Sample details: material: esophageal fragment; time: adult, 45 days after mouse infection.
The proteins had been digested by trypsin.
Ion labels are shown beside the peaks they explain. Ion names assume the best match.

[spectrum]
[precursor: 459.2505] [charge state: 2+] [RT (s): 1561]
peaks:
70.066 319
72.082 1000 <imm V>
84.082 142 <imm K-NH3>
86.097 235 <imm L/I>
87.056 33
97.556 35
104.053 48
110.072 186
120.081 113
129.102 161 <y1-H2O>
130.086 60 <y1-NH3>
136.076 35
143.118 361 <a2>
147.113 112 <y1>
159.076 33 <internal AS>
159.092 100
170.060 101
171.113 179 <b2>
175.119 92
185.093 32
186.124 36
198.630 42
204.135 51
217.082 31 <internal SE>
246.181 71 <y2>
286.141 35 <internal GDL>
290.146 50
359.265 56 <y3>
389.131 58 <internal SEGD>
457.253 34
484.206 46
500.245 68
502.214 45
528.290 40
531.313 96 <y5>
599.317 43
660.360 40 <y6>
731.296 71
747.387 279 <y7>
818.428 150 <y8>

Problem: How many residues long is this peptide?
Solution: Length: 9 residues.

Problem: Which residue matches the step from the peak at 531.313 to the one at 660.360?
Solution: A gap of 129.047 fits glutamate (E), residue mass 129.043.

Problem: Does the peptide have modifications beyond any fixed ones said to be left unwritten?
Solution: No modification to report.

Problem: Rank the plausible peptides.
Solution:
1. VASEGDLVK (99%)